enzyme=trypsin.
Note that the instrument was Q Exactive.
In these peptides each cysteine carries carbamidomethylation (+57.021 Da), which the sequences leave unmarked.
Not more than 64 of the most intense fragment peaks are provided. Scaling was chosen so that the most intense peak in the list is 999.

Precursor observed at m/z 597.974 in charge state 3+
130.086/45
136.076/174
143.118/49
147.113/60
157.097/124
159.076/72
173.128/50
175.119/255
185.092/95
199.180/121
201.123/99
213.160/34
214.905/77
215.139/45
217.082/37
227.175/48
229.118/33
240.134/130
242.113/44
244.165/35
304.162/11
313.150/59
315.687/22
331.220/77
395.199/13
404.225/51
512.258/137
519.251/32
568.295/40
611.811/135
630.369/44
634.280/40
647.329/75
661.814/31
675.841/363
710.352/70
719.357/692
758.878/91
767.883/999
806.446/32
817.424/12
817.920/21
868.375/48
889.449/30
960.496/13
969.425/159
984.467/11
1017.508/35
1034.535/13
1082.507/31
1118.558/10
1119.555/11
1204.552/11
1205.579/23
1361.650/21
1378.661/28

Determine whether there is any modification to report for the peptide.
Nope.

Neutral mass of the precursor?
Mass (neutral) 1790.900 Da, computed as (m/z − 1.00728) × 3.

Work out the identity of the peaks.
175.12 [y1]; 331.22 [y2]; 630.37 [y5]; 315.69 [y5^2+]; 1034.54 [y9]; 568.30 [y10^2+]; 611.81 [y11^2+]; 647.33 [y12^2+]; 675.84 [y13^2+]; 719.36 [y14^2+]; 767.88 [y15^2+]; 512.26 [y15^3+]; 817.42 [y16^2+]; 159.08 [b2]; 889.45 [y7-17]; 960.50 [y8-17]; 1017.51 [y9-17]; 1118.56 [y10-17]; 1205.58 [y11-17]; 710.35 [y14-18^2+]; 758.88 [y15-18^2+]; 240.13 [b3-18]; 157.10 [internal-PS-28]; 185.09 [internal-PS]; 201.12 [internal-VE-28]; 229.12 [internal-VE]; 242.11 [internal-PSG]; 313.15 [internal-PSGA]; 817.92 [y16^2+ isotope]; 1119.56 [y10-17 isotope]

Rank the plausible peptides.
ASVPSGASTGAFEAVERR
Certainty: very strong, 99%